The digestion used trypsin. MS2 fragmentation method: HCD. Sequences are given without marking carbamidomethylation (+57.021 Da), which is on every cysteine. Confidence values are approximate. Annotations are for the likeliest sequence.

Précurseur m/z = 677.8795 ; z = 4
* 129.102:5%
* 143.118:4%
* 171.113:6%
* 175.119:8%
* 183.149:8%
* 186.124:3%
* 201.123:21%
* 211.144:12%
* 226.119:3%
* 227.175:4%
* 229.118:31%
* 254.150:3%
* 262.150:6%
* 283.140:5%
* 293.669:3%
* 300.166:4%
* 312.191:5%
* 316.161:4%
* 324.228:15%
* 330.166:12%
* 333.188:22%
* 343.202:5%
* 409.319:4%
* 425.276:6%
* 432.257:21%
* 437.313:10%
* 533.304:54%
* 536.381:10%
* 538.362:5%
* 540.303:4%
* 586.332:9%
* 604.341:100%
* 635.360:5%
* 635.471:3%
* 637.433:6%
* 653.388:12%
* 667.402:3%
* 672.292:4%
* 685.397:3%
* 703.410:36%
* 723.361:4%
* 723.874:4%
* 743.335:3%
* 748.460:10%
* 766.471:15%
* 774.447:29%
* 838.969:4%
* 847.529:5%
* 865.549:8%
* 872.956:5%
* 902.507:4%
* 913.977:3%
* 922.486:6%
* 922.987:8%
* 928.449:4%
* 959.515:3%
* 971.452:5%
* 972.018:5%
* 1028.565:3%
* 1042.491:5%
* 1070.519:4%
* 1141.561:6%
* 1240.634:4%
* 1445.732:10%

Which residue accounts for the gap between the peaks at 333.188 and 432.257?
The distance between the peaks is 99.069, which fits the residue mass of valine (V), 99.068.

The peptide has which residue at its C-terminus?
Arginine (R)

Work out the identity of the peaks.
y1 +R = 175.119, y2 +S = 262.150, y3 +A = 333.188, y4 +V = 432.257, y5 +T = 533.304, y6 +A = 604.341, y7 +V = 703.410, y8 +A = 774.447, y9 +Q = 902.507, y15 = 1445.732, y18^2 +NGK = 872.956, y19^2 +V = 922.486, y20^2 +V = 972.018, y21^2 +L = 1028.565, b2 +VE = 229.118, b3 +T = 330.166, b5 +PL = 540.303, b6 +L = 653.388, b7 +L = 766.471, y3-17 = 316.161, y6-18 = 586.332, y6-18^2 = 293.669, y7-18 = 685.397, y7-18^2 = 343.202, y19-17^2 = 913.977, b7-18 = 748.460, b8-18 = 847.529, b19-17^2 = 959.515, a2 = 201.123, internal-AV-28 = 143.118, internal-AV = 171.113, internal-PL-28 = 183.149, internal-GK = 186.124, internal-PL = 211.144, internal-PQ = 226.119, internal-LL = 227.175, internal-PQG = 283.140, internal-NGK = 300.166, internal-TPL = 312.191, internal-PLL = 324.228, internal-TPLL = 425.276, internal-PLLL = 437.313, internal-PLLLV = 536.381, y19^2 iso1 = 922.987

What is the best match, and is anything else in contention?
VETPLLLVVNGKPQGSSSQAVATVASR
Assignment confidence: 0.99
Runners-up: none

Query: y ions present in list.
y1, y2, y3, y4, y5, y6, y7, y8, y9, y15, y18, y19, y20 and y21.